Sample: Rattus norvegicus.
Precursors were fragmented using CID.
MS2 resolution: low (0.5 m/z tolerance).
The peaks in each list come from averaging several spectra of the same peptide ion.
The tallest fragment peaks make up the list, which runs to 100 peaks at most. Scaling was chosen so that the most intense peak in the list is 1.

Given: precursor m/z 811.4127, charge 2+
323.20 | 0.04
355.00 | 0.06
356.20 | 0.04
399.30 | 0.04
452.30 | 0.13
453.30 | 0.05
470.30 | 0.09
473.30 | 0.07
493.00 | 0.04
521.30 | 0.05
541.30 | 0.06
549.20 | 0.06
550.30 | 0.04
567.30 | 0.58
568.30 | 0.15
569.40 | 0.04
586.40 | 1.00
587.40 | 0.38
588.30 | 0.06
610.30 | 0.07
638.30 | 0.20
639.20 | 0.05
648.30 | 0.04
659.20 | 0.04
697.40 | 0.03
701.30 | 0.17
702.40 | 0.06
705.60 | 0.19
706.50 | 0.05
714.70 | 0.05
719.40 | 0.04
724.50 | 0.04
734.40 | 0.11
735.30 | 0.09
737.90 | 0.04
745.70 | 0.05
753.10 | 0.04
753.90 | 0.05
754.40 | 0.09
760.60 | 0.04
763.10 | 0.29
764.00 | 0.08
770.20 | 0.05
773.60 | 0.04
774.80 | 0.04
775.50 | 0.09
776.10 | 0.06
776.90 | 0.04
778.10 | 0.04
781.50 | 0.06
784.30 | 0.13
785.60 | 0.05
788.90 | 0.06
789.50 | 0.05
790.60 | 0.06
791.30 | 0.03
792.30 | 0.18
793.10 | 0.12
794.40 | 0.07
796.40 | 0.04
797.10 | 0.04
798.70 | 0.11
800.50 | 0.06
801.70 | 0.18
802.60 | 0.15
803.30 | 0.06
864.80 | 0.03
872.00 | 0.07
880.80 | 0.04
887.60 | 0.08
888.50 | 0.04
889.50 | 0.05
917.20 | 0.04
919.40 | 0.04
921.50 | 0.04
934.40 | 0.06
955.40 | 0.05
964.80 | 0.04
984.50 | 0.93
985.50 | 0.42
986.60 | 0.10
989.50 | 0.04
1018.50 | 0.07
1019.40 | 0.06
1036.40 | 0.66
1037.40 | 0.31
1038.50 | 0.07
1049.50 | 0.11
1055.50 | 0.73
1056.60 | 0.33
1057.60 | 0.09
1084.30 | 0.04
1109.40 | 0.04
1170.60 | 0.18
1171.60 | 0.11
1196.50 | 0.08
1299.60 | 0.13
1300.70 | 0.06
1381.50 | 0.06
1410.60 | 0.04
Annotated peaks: 586.40 = y5 | 984.50 = y9 | 1055.50 = y10 | 1036.40 = b10 | 567.30 = b5 | 985.50 = y9+i | 587.40 = y5+i | 1056.60 = y10+i | 1037.40 = b10+i | 763.10 = y14^2 | 638.30 = b6 | 705.60 = y13-H2O^2 | 1170.60 = y11 | 701.30 = y6 | 452.30 = b4 | 1299.60 = y12 | 1171.60 = y11+i | 887.60 = y8 | 610.30 = a6 | 473.30 = y4 | 1018.50 = b10-H2O | 1300.70 = y12+i | 800.50 = y7 | 702.40 = y6+i | 549.20 = b5-H2O | 639.20 = b6+i | 453.30 = b4+i | 888.50 = y8+i | 921.50 = b9 | 323.20 = b3
Peptide call: PPQEDAPSVDIANIR [firm, 99%]
Monoisotopic mass: 1620.8107 Da
Backbone bonds with an ion: 10 of 14
Protein match: Transketolase (Tkt, P50137)